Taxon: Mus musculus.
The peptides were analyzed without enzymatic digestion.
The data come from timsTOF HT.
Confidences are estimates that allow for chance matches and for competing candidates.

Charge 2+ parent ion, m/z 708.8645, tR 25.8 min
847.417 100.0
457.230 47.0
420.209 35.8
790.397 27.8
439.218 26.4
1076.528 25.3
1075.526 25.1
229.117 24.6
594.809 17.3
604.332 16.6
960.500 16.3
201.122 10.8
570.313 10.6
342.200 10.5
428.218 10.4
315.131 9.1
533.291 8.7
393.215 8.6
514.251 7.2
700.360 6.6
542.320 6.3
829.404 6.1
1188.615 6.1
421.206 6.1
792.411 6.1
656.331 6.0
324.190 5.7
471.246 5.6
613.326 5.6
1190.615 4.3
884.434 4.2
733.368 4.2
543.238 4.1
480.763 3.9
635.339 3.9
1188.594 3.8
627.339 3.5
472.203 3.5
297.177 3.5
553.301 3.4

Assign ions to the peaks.
y4: 420.209
y5 +I: 533.291
y6 +A: 604.332
y7 +E: 733.368
y8 +G: 790.397
y9 +G: 847.417
y10 +L: 960.500
y11 +D: 1075.526
y12 +I: 1188.615
y12++: 594.809
b2 +EV: 229.117
b3 +I: 342.200
b4 +D: 457.230
b5 +L: 570.313
b6 +G: 627.339
b9 +GEA: 884.434
b13++: 635.339
y9-H2O: 829.404
b3-H2O: 324.190
b4-H2O: 439.218
a2: 201.122
a5: 542.320
parent-NH3++: 700.360
internal GGEA: 315.131
y11 M+1: 1076.528

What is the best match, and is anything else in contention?
1. EVIDLGGEAIKGSE: high

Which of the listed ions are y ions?
y4, y5, y6, y7, y8, y9, y10, y11 and y12.

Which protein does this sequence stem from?
Pancreatic alpha-amylase 2a5 (Amy2a5, P00688), residues 245 to 258 (other genes whose proteins hold it: 1).

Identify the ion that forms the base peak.
You are looking at y9 at m/z 847.417, which corresponds to the last 9 residues (GGEAIKGSE), charge 1+.